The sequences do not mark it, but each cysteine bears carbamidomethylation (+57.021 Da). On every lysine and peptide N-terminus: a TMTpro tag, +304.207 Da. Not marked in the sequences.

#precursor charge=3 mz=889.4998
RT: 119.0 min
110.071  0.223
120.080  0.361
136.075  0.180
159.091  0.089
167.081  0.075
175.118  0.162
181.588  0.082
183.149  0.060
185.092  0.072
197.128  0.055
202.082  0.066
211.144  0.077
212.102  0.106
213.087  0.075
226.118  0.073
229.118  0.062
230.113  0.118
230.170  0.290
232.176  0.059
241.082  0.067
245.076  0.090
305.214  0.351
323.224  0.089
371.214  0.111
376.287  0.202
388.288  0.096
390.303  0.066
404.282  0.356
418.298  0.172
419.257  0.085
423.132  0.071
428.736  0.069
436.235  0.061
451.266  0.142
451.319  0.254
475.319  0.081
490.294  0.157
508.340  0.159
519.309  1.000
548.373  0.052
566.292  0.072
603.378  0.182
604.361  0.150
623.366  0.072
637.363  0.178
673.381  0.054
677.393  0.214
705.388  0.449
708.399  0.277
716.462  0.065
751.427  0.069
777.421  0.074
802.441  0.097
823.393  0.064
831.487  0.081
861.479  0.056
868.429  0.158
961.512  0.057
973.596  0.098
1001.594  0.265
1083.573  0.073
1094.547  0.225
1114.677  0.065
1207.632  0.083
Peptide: IGQIDGLITQLETTQQDGK (prob. 99%)
Modified residues: only the fixed ones
Elemental formula: C103[13C]14H198N26[15N]4O39
Calculated monoisotopic mass: 2665.4784 Da
Cleavages seen: 11 of 18
From protein: Mitochondrial proton/calcium exchanger protein (Letm1, Q9Z2I0)
Location: 615-633
Measured neutral mass: 2665.478 Da
Cleavage: one end was not made by the enzyme
Residues the ladder does not order: G6-L7, T9-Q15
Marked peaks: 305.21 cleaved tag, 390.30 a1, 418.30 b1, 451.32 y1, 475.32 b2, 508.34 y2, 603.38 b3, 623.37 y3, 716.46 b4, 751.43 y4, 831.49 b5, 861.48 y5-H2O, 973.60 a7, 1001.59 b7, 1114.68 b8

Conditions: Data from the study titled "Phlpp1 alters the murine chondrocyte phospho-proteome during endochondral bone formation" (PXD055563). Organism(s): Mus musculus. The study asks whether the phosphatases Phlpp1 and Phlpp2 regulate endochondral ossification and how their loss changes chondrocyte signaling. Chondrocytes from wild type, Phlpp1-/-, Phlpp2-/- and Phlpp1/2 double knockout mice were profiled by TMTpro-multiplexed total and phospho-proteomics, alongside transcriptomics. The sample: material: chondrocytes; extract: total protein (unenriched); fraction: 06. The digesting enzyme was trypsin. MS instrument: Orbitrap Fusion Lumos.